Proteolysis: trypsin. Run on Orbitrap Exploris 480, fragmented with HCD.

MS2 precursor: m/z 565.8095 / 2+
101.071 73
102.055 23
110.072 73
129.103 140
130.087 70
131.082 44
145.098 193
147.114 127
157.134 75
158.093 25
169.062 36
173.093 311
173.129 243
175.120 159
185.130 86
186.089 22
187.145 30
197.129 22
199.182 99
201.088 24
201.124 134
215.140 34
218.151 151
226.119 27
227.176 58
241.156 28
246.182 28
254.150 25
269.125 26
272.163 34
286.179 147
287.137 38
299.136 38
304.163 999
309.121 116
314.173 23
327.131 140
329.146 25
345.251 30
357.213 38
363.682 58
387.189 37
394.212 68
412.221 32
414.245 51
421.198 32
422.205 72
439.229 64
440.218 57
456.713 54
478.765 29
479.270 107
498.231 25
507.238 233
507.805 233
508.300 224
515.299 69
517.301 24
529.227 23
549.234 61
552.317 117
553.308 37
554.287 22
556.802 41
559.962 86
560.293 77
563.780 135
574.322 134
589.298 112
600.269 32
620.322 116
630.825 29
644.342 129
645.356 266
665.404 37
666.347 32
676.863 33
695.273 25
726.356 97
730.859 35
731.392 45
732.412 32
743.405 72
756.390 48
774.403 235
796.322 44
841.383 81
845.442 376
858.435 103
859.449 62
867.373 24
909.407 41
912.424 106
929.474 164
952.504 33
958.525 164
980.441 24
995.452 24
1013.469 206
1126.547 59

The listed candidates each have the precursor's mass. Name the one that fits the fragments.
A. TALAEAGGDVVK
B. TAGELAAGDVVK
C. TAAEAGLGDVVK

Select A (TALAEAGGDVVK).

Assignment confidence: 0.99
Fragment ions:
m/z 102.06: E immonium
m/z 129.10: y1-H2O
m/z 130.09: y1-NH3
m/z 145.10: a2
m/z 147.11: y1
m/z 173.09: b2
m/z 246.18: y2
m/z 286.18: b3
m/z 314.17: int(LAE)
m/z 329.15: int(AEAG)
m/z 345.25: y3
m/z 357.21: b4
m/z 517.30: y5
m/z 556.80: precursor-H2O²⁺
m/z 574.32: y6
m/z 645.36: y7
m/z 756.39: y8-H2O
m/z 774.40: y8
m/z 845.44: y9
m/z 958.53: y10
Probable co-eluting peptide: QGGTLLITADHGNAEAK, charge 3, m/z 565.96; its peaks: b2 186.09, y2 218.15, y6 589.30, y7 726.36, y8 841.38, y9 912.42, y10 1013.47, y11 1126.55